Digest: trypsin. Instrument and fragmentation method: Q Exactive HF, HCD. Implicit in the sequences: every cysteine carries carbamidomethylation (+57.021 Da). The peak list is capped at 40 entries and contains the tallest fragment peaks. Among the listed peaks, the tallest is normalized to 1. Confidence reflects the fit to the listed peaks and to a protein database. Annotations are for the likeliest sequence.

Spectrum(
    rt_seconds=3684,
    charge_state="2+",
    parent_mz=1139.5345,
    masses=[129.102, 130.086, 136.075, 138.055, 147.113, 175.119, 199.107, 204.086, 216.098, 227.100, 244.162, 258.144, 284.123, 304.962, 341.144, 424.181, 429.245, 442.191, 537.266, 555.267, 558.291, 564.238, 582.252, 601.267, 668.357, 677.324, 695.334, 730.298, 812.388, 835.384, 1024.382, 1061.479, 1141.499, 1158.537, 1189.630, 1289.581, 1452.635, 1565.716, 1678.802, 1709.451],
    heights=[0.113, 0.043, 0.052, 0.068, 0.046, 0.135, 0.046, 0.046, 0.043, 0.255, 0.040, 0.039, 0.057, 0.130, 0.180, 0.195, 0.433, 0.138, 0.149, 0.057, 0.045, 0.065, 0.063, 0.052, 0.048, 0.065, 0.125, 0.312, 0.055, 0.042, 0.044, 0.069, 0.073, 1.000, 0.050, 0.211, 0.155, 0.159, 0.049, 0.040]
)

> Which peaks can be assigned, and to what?
129.102 y1-H2O | 130.086 y1-NH3 | 136.075 immonium Y | 147.113 y1 | 199.107 int(PE-CO) | 216.098 int(GGT) | 227.100 int(PE) | 258.144 y2-NH3 | 284.123 int(PEG) | 341.144 int(PEN) | 424.181 b5-H2O | 429.245 y4 | 442.191 b5 | 558.291 y5 | 582.252 b7-H2O | 695.334 b8-H2O | 730.298 int(PPENYE) | 835.384 y7 | 1061.479 y9 | 1141.499 y10-NH3 | 1158.537 y10 | 1289.581 y11 | 1452.635 y12 | 1565.716 y13 | 1678.802 y14

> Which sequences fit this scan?
SAPEGGTIIYMPPENYEPGQK
ID confidence: confident
Close rivals: -

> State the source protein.
Receptor-interacting serine/threonine-protein kinase 2 (Ripk2, P58801), residues 183 to 203.

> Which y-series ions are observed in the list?
y1, y4, y5, y7, y9, y10, y11, y12, y13 and y14.

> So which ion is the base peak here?
m/z 1158.537 is identified as y10, representing the last 10 residues (PPENYEPGQK), charge 1+.

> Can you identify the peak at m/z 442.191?
Peak at m/z 442.191, assigned b5: the first 5 residues (SAPEG), charge 1+.